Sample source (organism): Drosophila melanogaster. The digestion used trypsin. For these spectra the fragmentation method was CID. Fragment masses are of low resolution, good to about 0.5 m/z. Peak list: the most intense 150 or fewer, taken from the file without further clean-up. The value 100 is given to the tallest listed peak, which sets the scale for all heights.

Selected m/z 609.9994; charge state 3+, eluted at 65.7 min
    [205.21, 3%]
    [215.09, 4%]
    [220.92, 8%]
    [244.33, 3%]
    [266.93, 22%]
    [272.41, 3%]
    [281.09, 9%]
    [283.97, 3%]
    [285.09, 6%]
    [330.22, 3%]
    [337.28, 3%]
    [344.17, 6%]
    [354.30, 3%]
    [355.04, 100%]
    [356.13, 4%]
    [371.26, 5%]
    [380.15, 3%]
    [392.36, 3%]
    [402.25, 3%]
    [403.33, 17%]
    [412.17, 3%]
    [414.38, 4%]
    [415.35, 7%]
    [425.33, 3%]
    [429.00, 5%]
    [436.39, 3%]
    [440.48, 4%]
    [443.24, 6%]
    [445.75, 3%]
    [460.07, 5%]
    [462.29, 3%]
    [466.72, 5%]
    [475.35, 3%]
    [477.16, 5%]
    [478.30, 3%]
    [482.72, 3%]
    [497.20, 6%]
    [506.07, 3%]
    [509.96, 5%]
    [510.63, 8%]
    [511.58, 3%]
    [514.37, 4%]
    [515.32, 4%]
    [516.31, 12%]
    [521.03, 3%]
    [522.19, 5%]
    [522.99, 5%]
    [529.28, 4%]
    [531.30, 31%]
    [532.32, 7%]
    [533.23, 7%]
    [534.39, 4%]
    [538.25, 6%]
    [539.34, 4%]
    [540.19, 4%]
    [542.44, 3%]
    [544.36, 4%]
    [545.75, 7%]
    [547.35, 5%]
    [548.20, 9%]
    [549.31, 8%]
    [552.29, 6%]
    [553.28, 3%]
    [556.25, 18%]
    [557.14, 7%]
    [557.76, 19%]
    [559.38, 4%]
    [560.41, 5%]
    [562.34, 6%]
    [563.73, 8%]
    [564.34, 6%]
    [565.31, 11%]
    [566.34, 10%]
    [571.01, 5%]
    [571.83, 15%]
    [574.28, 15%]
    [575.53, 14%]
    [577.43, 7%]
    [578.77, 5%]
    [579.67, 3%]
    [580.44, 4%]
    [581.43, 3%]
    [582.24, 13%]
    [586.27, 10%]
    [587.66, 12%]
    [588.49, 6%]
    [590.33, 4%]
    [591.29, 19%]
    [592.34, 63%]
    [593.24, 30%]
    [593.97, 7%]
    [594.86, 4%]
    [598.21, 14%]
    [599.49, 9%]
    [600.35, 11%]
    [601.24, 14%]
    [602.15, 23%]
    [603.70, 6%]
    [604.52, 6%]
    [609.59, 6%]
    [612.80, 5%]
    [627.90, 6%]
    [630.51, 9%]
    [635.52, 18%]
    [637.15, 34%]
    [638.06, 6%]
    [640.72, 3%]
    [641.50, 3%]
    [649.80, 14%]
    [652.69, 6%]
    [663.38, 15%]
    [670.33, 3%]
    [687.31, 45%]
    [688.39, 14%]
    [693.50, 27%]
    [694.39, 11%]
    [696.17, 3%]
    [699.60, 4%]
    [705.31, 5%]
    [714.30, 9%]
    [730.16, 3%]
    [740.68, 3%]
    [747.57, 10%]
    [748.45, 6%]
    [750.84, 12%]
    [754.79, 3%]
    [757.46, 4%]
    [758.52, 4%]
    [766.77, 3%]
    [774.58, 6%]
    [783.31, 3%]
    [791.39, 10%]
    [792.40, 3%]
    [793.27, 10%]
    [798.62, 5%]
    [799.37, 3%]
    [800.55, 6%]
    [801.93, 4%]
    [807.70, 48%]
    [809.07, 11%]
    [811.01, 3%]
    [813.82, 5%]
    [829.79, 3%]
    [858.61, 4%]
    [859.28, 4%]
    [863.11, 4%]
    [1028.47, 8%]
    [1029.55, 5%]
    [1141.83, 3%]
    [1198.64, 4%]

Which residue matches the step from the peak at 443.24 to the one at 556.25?
Peak-to-peak difference 113.01; matches leucine or isoleucine (L/I), residue mass 113.08.

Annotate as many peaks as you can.
y3 = 402.25 | y4 = 531.30 | y5 = 630.51 | y6 = 687.31 | y12++ = 637.15 | y13++ = 693.50 | y15++ = 807.70 | b2 = 215.09 | b3 = 330.22 | b4 = 443.24 | b5 = 556.25 | b10 = 1028.47 | b13++ = 649.80 | b14++ = 714.30 | y4 iso1 = 532.32 | b5 iso1 = 557.14 | y6 iso1 = 688.39 | b10 iso1 = 1029.55

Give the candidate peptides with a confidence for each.
ITDIIGKDDGLGVENLR (near certain)

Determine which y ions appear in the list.
y3, y4, y5, y6, y12, y13 and y15.